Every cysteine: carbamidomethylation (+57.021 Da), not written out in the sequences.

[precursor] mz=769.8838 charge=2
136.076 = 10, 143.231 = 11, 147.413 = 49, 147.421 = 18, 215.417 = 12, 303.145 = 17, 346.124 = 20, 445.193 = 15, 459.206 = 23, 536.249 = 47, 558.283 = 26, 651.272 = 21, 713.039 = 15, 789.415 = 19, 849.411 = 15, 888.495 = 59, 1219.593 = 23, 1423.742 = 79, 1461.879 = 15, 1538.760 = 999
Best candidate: YRTDDVVITWRD
Certainty: 90%
Lower-ranked matches: none close
PTMs: none | Chemical formula: C68H103N19O22 | Cleavages seen: 5 of 11 | Organism: Trichoplusia ni | Precursor neutral mass: 1537.753 Da
Interpreted peaks:
y6+: 789.415
y7+: 888.495
y10+: 1219.593
b4+: 536.249
b5+: 651.272
b7+: 849.411
b2-NH3+: 303.145
precursor+: 1538.760
imm Y: 136.076

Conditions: The study's record names Spodoptera frugiperda and Trichoplusia ni. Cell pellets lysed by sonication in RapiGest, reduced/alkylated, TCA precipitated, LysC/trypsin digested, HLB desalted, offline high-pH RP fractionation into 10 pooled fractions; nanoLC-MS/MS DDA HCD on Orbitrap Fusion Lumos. The sample: strain: High Five; material: cells; extract: tryptic peptides, high pH reversed-phase prefractionated; method: MaxQuant Andromeda peak list, HCD FTMS. Proteins were proteolysed with trypsin. Processing: isotope clusters collapsed and converted to charge 1; other peaks left as measured.